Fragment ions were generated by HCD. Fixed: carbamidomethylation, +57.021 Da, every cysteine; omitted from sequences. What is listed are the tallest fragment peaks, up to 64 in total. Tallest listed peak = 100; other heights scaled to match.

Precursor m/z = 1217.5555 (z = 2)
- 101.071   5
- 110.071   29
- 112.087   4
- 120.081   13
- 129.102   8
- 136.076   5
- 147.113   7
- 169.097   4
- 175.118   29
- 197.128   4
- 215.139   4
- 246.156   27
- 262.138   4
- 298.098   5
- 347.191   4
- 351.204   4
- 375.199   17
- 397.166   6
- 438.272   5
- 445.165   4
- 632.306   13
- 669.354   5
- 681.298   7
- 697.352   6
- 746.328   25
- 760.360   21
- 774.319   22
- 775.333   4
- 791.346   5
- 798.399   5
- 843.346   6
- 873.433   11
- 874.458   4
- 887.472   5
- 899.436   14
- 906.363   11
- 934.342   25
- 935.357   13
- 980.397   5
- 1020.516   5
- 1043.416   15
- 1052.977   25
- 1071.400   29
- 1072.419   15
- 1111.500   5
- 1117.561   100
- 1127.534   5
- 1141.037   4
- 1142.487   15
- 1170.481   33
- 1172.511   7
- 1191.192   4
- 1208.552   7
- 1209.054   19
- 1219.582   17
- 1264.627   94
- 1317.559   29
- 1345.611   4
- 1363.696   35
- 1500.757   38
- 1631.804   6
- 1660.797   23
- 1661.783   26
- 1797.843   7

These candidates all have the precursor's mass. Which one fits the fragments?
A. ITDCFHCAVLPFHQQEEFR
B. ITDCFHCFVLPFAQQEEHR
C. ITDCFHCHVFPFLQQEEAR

C
Matching b and y ions: 9 for A, 9 for B and 21 for C.

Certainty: 99%
Fragment ions:
ion	m/z
Q immonium	101.071
H immonium	110.071
R-17 immonium	112.087
F immonium	120.081
y1	175.118
b2-18	197.128
b2	215.139
y2	246.156
int HC	298.098
y3	375.199
int CHV	397.166
int CFH	445.165
y5	632.306
a6	746.328
y6	760.360
b6	774.319
y7	873.433
y14^2+	899.436
a7	906.363
b7	934.342
y8	1020.516
a8	1043.416
y16^2+	1052.977
b8	1071.400
y9	1117.561
a9	1142.487
b9	1170.481
parent-18^2+	1208.552
parent-17^2+	1209.054
y10	1264.627
b10	1317.559
y11	1363.696
y12	1500.757
y13	1660.797
y14	1797.843